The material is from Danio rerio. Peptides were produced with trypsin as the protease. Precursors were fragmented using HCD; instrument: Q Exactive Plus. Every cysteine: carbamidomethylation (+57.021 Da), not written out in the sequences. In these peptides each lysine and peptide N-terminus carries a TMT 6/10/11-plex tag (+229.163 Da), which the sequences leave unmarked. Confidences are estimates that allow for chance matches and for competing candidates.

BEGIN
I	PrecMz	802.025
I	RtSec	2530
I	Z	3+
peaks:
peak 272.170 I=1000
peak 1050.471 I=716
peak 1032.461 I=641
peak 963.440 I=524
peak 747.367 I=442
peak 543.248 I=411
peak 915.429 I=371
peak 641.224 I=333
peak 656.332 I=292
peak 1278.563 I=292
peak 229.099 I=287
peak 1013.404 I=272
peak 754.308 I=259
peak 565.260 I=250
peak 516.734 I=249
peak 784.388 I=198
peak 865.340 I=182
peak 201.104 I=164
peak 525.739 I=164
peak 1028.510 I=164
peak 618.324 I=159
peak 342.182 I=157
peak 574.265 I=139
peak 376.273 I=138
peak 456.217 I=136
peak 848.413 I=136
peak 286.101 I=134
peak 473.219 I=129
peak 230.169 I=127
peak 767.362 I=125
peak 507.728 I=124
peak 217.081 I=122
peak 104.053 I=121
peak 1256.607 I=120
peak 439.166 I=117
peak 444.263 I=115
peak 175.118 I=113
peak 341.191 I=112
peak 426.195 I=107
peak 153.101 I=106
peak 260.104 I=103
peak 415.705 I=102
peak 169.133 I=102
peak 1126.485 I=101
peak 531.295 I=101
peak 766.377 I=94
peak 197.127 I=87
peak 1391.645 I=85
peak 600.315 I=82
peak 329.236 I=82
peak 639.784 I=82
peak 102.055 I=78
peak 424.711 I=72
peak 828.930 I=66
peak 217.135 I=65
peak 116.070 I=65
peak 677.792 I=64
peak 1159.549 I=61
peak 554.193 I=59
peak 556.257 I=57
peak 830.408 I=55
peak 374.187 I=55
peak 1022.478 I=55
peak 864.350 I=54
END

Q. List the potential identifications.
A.
1. VDSSETDSPMLMQISDS[+79.9663]PR (99%)

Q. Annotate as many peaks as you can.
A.
102.06: immonium E
104.05: immonium M
175.12: y1
201.10: internal-PM-CO
217.08: internal-SE
229.10: internal-PM
230.17: whole tag
260.10: internal-MQ
272.17: y2
329.24: b1
341.19: y3-H3PO4
342.18: internal-PML
439.17: y3
444.26: b2
456.22: y4-H3PO4
473.22: internal-PMLM
531.30: b3
543.25: y5-H3PO4
554.19: y4
600.32: b4-H2O
618.32: b4
641.22: y5
656.33: y6-H3PO4
677.79: y11^2
747.37: b5
754.31: y6
784.39: y7-H3PO4
830.41: b6-H2O
848.41: b6
864.35: y7-H2O
865.34: y7-NH3
915.43: y8-H3PO4
963.44: b7
1013.40: y8
1022.48: a8
1028.51: y9-H3PO4
1032.46: b8-H2O
1050.47: b8
1126.49: y9
1159.55: y10-H3PO4
1256.61: y11-H3PO4
1278.56: b10
1391.65: b11

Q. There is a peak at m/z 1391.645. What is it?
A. The peak at m/z 1391.645 is the ion b11, which here means the first 11 residues (VDSSETDSPML), charge 1+.

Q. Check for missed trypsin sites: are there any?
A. No, none.

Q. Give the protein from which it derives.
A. Zinc finger protein 318 isoform X1 (znf318, A0AC58H3P5), residues 308 to 326.